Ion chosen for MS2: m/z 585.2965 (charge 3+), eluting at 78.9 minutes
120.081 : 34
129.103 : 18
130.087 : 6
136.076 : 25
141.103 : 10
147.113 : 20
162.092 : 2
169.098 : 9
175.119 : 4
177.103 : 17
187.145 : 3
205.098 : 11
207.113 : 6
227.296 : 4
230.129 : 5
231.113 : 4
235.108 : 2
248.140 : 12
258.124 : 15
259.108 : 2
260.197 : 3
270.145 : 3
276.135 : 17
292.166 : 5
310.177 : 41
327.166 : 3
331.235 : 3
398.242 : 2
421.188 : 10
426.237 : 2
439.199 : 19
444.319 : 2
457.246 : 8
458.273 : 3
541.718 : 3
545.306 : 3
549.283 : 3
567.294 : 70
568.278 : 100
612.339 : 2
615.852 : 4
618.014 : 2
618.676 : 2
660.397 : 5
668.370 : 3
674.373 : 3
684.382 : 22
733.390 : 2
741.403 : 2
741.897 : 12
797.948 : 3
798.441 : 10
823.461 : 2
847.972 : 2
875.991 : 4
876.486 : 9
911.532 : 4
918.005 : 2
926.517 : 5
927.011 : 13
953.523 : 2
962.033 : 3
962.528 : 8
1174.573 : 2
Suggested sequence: FSTLNH[+15.9949]TNYSELALK
Match confidence: more likely than not
Also possible: -
Neutral mass: 1752.868 Da
Ions assigned:
120.081 : 34 [F immonium]
129.103 : 18 [y1-H2O]
130.087 : 6 [y1-NH3]
136.076 : 25 [Y immonium]
141.103 : 10 [n/a]
147.113 : 20 [y1]
162.092 : 2 [n/a]
169.098 : 9 [n/a]
175.119 : 4 [n/a]
177.103 : 17 [n/a]
187.145 : 3 [n/a]
205.098 : 11 [n/a]
207.113 : 6 [a2]
227.296 : 4 [n/a]
230.129 : 5 [n/a]
231.113 : 4 [n/a]
235.108 : 2 [b2]
248.140 : 12 [n/a]
258.124 : 15 [n/a]
259.108 : 2 [n/a]
260.197 : 3 [y2]
270.145 : 3 [n/a]
276.135 : 17 [n/a]
292.166 : 5 [n/a]
310.177 : 41 [n/a]
327.166 : 3 [n/a]
331.235 : 3 [y3]
398.242 : 2 [n/a]
421.188 : 10 [n/a]
426.237 : 2 [n/a]
439.199 : 19 [n/a]
444.319 : 2 [y4]
457.246 : 8 [n/a]
458.273 : 3 [n/a]
541.718 : 3 [n/a]
545.306 : 3 [n/a]
549.283 : 3 [n/a]
567.294 : 70 [n/a]
568.278 : 100 [n/a]
612.339 : 2 [n/a]
615.852 : 4 [n/a]
618.014 : 2 [n/a]
618.676 : 2 [n/a]
660.397 : 5 [y6]
668.370 : 3 [n/a]
674.373 : 3 [n/a]
684.382 : 22 [n/a]
733.390 : 2 [n/a]
741.403 : 2 [n/a]
741.897 : 12 [n/a]
797.948 : 3 [n/a]
798.441 : 10 [n/a]
823.461 : 2 [y7]
847.972 : 2 [n/a]
875.991 : 4 [n/a]
876.486 : 9 [n/a]
911.532 : 4 [n/a]
918.005 : 2 [n/a]
926.517 : 5 [n/a]
927.011 : 13 [n/a]
953.523 : 2 [n/a]
962.033 : 3 [n/a]
962.528 : 8 [n/a]
1174.573 : 2 [y10-NH3]

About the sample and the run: The specimen is from Arabidopsis thaliana. Recorded for this sample: strain: Col-0; material: seedlings, 7-day-old; extract: streptavidin pull-down of biotinylated proteins, on-bead trypsin digest. Digestion protease: trypsin. Instrument: Orbitrap Exploris 480 (fragmentation by HCD).